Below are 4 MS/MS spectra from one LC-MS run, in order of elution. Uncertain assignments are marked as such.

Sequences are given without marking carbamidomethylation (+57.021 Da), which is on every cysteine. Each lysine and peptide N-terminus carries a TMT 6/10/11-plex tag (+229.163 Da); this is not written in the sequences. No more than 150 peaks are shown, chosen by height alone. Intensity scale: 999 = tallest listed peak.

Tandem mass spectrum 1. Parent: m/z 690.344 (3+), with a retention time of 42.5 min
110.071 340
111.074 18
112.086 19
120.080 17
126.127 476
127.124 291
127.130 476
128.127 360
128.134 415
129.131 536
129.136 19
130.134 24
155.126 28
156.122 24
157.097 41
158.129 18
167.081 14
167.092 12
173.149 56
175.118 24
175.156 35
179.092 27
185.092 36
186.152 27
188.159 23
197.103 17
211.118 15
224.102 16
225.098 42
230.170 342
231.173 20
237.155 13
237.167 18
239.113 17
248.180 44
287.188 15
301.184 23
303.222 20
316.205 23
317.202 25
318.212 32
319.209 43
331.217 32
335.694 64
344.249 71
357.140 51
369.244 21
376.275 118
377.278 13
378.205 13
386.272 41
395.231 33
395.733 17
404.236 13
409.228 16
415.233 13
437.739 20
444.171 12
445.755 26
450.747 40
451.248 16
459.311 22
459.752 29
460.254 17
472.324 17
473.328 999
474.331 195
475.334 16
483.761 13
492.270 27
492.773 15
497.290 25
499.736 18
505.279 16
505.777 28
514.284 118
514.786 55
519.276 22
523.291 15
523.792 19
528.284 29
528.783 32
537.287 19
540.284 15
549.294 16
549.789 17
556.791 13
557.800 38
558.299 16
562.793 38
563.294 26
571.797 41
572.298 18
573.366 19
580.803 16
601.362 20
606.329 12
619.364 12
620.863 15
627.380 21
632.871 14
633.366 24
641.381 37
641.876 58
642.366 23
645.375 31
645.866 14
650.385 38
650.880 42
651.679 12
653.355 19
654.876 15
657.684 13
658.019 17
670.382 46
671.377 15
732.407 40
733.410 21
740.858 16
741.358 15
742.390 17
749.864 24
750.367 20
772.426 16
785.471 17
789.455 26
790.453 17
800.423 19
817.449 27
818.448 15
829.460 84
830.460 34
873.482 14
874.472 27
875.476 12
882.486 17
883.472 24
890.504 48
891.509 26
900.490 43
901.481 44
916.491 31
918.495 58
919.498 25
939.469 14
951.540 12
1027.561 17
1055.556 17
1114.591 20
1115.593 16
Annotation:
- Imm-H, 110.071
- Imm-H 13C, 111.074
- Imm-R-NH3, 112.086
- Imm-F, 120.080
- reporter, 126.127
- reporter, 127.124
- reporter, 127.130
- reporter, 128.127
- reporter, 128.134
- reporter, 129.131
- reporter, 129.136
- reporter, 130.134
- int(SP-CO), 157.097
- int(SP-H2O), 167.081
- int(SP), 185.092
- int(HS-CO), 197.103
- int(TH-CO), 211.118
- int(HS), 225.098
- cleaved tag, 230.170
- cleaved tag 13C, 231.173
- b2 2+, 237.155
- y2 2+, 237.167
- int(TH), 239.113
- b3 2+, 301.184
- b4-H3PO4 2+, 335.694
- int(PSGD), 357.140
- y1, 376.275
- y1 13C, 377.278
- b1, 386.272
- b5-H3PO4 2+, 409.228
- y6 2+, 415.233
- b6-H3PO4 2+, 459.752
- b6-H3PO4 2+ 13C, 460.254
- y2, 473.328
- y2 13C, 474.331
- y2 13C2, 475.334
- b6-H2O 2+, 499.736
- b7-H3PO4 2+, 528.284
- b7-H3PO4 2+ 13C, 528.783
- b8-H3PO4 2+, 571.797
- b8-H3PO4 2+ 13C, 572.298
- a3, 573.366
- b3, 601.362
- y4, 645.375
- precursor-H3PO4 3+, 657.684
- precursor-H3PO4 3+ 13C, 658.019
- b4-H3PO4, 670.382
- y5, 732.407
- y5 13C, 733.410
- b12-H3PO4 2+, 749.864
- b12-H3PO4 2+ 13C, 750.367
- b5-H3PO4, 817.449
- b5-H3PO4 13C, 818.448
- y6, 829.460
- y6 13C, 830.460
- y7, 916.491
- b6-H3PO4, 918.495
- b6-H3PO4 13C, 919.498
- b7-H3PO4, 1055.556
Match: RSQS[Phospho]FTHSPSGDPK
Probability correct: 80%
Other possibilities: RS[Phospho]QSFTHSPSGDPK - 15%
The peaks do not settle the modification site.
Protein's organism: Homo sapiens
Observed mass: 2068.010 Da

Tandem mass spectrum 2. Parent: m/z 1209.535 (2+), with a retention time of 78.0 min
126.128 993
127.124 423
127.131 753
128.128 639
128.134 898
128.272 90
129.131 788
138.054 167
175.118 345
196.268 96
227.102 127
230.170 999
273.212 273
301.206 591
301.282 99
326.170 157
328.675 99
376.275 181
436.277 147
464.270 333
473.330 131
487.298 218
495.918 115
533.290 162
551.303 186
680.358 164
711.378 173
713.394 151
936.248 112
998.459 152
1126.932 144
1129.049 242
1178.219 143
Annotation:
- reporter, 126.128
- reporter, 127.124
- reporter, 127.131
- reporter, 128.128
- reporter, 128.134
- reporter, 129.131
- y1, 175.118
- int(PE), 227.102
- cleaved tag, 230.170
- a1, 273.212
- b1, 301.206
- int(PEV), 326.170
- a2, 436.277
- b2, 464.270
- y4, 487.298
- b3-H2O, 533.290
- b3, 551.303
- b4-H2O, 680.358
- y6, 713.394
- b7-H3PO4, 998.459
Match: AYSFCGT[Phospho]VEYM[Oxidation]APEVVNR
Probability correct: 40%
Other possibilities: AYS[Phospho]FCGTVEYM[Oxidation]APEVVNR - 35%; AYSFCGTVEY[Phospho]M[Oxidation]APEVVNR - 15%
The peaks do not settle the modification site.
Observed mass: 2417.055 Da

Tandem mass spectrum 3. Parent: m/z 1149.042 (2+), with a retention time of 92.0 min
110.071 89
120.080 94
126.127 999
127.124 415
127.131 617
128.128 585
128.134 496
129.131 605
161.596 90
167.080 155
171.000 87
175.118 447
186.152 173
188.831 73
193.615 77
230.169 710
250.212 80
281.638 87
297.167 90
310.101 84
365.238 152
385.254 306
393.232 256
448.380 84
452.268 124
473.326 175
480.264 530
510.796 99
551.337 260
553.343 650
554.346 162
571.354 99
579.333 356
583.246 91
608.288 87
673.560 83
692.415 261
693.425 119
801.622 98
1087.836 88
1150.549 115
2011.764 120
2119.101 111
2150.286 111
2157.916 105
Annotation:
- Imm-F, 120.080
- reporter, 126.127
- reporter, 127.124
- reporter, 127.131
- reporter, 128.128
- reporter, 128.134
- reporter, 129.131
- y1, 175.118
- cleaved tag, 230.169
- a1, 365.238
- y3, 385.254
- b1, 393.232
- a2, 452.268
- b2, 480.264
- a3, 551.337
- y5-H3PO4, 553.343
- y5-H3PO4 13C, 554.346
- b3, 579.333
- b4, 692.415
Match: YSVLNNDDYFADVS[Phospho]PLR
Probability correct: 65%
Other possibilities: YSVLNNDDY[Phospho]FADVSPLR - 25%
The peaks do not settle the modification site.
Protein's organism: Homo sapiens
Observed mass: 2296.069 Da

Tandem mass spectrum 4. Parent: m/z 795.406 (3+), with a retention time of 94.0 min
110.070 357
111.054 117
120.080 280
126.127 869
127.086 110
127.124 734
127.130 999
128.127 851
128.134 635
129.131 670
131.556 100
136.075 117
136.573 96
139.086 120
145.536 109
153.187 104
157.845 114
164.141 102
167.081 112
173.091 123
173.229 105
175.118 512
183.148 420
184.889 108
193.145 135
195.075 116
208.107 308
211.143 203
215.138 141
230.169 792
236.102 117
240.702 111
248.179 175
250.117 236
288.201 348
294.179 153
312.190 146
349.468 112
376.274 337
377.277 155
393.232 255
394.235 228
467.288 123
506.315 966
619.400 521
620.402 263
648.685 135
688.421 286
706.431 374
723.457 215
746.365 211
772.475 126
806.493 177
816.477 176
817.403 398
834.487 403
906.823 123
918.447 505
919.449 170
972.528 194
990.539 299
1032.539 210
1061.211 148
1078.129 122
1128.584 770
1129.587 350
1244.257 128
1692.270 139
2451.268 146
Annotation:
- reporter, 126.127
- reporter, 127.124
- reporter, 127.130
- reporter, 128.127
- reporter, 128.134
- reporter, 129.131
- Imm-Y, 136.075
- int(TA), 173.091
- y1, 175.118
- int(PL-CO), 183.148
- int(PL), 211.143
- int(LT), 215.138
- cleaved tag, 230.169
- y2, 288.201
- int(PLT-H2O), 294.179
- int(PLT), 312.190
- b1, 393.232
- b2, 506.315
- b3, 619.400
- b3 13C, 620.402
- b4-H2O, 688.421
- b4, 706.431
- y6, 746.365
- a5, 806.493
- b5-H2O, 816.477
- y7, 817.403
- b5, 834.487
- y8, 918.447
- y8 13C, 919.449
- b7-H3PO4, 990.539
- y10, 1128.584
- y10 13C, 1129.587
Match: YLLSQSS[Phospho]PAPLTAAEEELR
Probability correct: 85%
Other possibilities: YLLSQS[Phospho]SPAPLTAAEEELR - 15%
The peaks do not settle the modification site.
Calculated mass: 2383.1875 Da
Matched intensity: 71%
Backbone bonds with an ion: 11 of 18
Protein's organism: Homo sapiens
Observed mass: 2383.196 Da
Order not fixed by the main ion series: S6-A9, P10-L11, A14-E17

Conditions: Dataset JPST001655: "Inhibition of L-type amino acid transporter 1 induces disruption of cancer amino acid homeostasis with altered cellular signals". Organism of origin: Homo sapiens. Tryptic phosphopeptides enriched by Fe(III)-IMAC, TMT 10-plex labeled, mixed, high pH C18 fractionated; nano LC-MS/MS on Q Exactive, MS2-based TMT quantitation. Conditions of this sample: material: biliary tract cancer cells; strain: KKU-100; time: 15 min; extract: Fe(III)-IMAC phosphopeptide enrichment. The proteins were cleaved with trypsin. Spectra from Q Exactive.